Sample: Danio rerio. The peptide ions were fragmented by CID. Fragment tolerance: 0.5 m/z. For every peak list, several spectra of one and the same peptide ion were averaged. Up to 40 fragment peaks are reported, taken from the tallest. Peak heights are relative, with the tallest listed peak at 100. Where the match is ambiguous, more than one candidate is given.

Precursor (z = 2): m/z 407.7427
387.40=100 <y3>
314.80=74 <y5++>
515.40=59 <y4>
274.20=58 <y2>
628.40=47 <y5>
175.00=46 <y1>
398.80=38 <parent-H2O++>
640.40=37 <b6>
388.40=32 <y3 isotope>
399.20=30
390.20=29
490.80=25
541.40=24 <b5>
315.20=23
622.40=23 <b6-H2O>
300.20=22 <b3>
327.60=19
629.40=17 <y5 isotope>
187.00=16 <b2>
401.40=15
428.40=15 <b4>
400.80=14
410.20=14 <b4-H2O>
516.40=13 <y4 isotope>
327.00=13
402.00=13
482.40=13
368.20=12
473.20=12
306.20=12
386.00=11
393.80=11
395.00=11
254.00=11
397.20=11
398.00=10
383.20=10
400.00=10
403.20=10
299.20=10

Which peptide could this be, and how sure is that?
1) ADLQLVR: 0.98

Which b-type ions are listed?
b2, b3, b4, b5 and b6.

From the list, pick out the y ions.
y1, y2, y3, y4 and y5.

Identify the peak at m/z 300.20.
The ion b3 gives the peak at m/z 300.20; it corresponds to the first 3 residues (ADL), charge 1+.

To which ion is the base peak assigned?
Identity of m/z 387.40: y3 - the last 3 residues (LVR), charge 1+.